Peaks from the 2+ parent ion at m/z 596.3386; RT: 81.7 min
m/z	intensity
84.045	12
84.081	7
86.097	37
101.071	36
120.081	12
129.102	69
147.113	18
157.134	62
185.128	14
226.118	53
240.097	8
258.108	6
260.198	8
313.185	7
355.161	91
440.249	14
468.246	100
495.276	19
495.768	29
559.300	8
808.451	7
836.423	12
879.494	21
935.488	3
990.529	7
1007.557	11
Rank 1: AIQADGFKTLK (0.99)
PTMs: none
Formula: C54H90N14O16
Calculated monoisotopic mass: 1190.6659 Da
Intensity explained: 58%
Bonds covered: 5 of 10
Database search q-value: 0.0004
Neutral mass: 1190.663 Da
Order not shown by the fragments: A1-I2, D5-T9
Annotated peaks:
ion	m/z
Q-NH3 immonium	84.045
K-NH3 immonium	84.081
L/I immonium	86.097
Q immonium	101.071
F immonium	120.081
y1-H2O	129.102
y1	147.113
a2	157.134
b2	185.128
y2	260.198
b3	313.185
y8(2+)	440.249
y9-H2O(2+)	495.276
y9-NH3(2+)	495.768
y7	808.451
y8	879.494
y9-NH3	990.529
y9	1007.557

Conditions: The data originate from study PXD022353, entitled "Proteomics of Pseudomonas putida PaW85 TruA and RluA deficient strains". The sample was prepared from Pseudomonas putida KT2440. Digestion protease: trypsin. Tandem mass spectra were obtained on LTQ Orbitrap XL.